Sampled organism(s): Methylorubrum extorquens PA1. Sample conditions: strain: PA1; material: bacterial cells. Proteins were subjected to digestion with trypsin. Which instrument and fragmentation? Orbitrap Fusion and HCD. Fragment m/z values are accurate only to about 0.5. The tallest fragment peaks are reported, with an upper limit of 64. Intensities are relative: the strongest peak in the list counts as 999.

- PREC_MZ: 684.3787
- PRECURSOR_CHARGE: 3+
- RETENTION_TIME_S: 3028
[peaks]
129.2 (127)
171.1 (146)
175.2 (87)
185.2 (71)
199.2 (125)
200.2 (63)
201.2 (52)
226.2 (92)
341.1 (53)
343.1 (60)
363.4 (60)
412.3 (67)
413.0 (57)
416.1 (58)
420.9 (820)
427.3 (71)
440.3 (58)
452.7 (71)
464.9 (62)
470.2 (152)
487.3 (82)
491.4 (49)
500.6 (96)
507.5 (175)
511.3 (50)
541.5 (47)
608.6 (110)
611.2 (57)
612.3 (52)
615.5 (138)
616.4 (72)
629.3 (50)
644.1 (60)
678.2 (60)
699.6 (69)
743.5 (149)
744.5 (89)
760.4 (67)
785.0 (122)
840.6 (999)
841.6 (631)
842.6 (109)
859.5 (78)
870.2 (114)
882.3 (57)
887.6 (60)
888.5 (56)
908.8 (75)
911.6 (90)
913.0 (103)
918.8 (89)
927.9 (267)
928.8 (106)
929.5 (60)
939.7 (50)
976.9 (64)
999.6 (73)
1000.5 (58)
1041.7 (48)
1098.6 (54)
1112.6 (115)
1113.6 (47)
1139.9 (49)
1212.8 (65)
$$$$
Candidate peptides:
#1 IKQGIDSDAIAVPQQAIQR [0.99]
Modifications: none | Calculated monoisotopic mass: 2050.1171 Da | Explained intensity: 40% | Cleavages seen: 9 of 18 | Precursor neutral mass: 2050.114 Da
Fragment assignments: 175.2 -> y1, 420.9 -> y7++, 427.3 -> b4, 464.9 -> b9++, 470.2 -> y4-NH3 or y8++, 487.3 -> y4, 615.5 -> y5, 616.4 -> y5 M+1, 743.5 -> y6, 744.5 -> y6 M+1, 840.6 -> y7, 939.7 -> y8, 1041.7 -> b10, 1112.6 -> b11, 1113.6 -> b11 M+1